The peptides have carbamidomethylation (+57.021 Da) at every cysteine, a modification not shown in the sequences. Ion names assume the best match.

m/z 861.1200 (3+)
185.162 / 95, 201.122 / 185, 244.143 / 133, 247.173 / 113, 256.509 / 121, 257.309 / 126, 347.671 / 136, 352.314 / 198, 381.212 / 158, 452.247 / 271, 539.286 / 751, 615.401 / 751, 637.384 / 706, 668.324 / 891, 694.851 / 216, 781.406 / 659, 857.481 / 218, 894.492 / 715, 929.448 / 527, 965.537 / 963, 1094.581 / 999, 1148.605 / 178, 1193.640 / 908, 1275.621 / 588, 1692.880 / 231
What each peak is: 381.212 y3 +SFK; 452.247 y4 +A; 539.286 y5 +S; 668.324 y6 +E; 781.406 y7 +L; 894.492 y8 +I; 965.537 y9 +A; 1094.581 y10 +E; 1193.640 y11 +V; 929.448 b9; 1275.621 b13; 694.851 b14(2+) +I
Rank 1: DKGVLNCAAFAAGIVEAILESASFK
Chance of being right: 0.90
Mods: only the fixed ones
Formula: C115H185N29O36S
Precursor mass error: +4.8 ppm
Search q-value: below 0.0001
Species: Caenorhabditis elegans
Neutral mass: 2580.338 Da

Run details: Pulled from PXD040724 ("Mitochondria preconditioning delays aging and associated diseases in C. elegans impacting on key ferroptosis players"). Sample from Caenorhabditis elegans. About 4000 worms per sample lysed with a TissueLyser II, in-solution tryptic digestion, micro-SPE clean-up, LC-MS/MS on a Q Exactive. Conditions of this sample: material: whole worms; extract: tryptic digest of worm lysate. The proteins underwent trypsin digestion. Instrument used: Q Exactive.